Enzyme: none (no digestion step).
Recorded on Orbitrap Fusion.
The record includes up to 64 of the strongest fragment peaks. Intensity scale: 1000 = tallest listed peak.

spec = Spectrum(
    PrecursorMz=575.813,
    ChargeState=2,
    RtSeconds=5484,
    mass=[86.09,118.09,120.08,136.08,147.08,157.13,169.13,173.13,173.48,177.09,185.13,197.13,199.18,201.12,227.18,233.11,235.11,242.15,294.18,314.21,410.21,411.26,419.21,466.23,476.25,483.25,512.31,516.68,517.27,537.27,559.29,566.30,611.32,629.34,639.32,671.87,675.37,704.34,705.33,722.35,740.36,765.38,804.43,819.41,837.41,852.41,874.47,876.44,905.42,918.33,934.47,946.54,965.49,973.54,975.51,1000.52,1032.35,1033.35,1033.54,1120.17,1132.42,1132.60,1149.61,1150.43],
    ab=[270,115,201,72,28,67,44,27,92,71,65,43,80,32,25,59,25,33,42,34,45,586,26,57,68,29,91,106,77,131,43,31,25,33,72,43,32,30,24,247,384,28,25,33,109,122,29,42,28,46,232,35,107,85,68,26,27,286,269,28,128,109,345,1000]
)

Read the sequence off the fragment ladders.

Precursor at m/z 575.813 and 2+, hence neutral mass 1149.611 Da.

Here is the y series, read from the C-terminus and starting from water plus a proton (19.018):
y1 118.09: +99.07 = V
y3 314.21: +196.12 = maybe P + V; order not shown
y4 411.26: +97.05 = P
y5 512.31: +101.05 = T
y6 675.37: +163.06 = Y
Delta mass, final y ion to intact peptide (MH+): 475.25 = an unassigned stretch

b series (read from the N-terminus; start 1.007, a proton):
b2 235.11: +234.10 = maybe A + Y, or F + S, or H + P; order not shown
b4 476.25: +241.14 = maybe L/I + Q; order not shown
b5 639.32: +163.07 = Y
b6 740.36: +101.04 = T
b7 837.41: +97.05 = P
b8 934.47: +97.06 = P
b9 1033.54: +99.07 = V
From the end of the b ladder to the whole peptide (MH+, less water): 99.07 = V

So far the sequence reads [234.10 Da][241.14 Da]YTPPVV, with masses in place of the unread parts.

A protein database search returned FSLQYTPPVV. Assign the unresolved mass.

The gap of 234.10 is FS, calculated 234.100.
The gap of 241.14 is LQ, calculated 241.143.
Whole peptide: calculated 1149.607 Da, measured 1149.611.

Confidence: 99%
Assigned peaks:
- 86.09: Imm-L/I
- 118.09: y1
- 120.08: Imm-F
- 136.08: Imm-Y
- 169.13: int(PV-28)
- 173.13: int(SL-28)
- 197.13: int(PV)
- 201.12: int(SL)
- 235.11: b2
- 242.15: int(LQ)
- 294.18: int(PPV)
- 314.21: y3
- 411.26: y4
- 476.25: b4
- 512.31: y5
- 611.32: a5
- 639.32: b5
- 675.37: y6
- 722.35: b6-18
- 740.36: b6
- 819.41: b7-18
- 837.41: b7
- 934.47: b8
- 1033.54: b9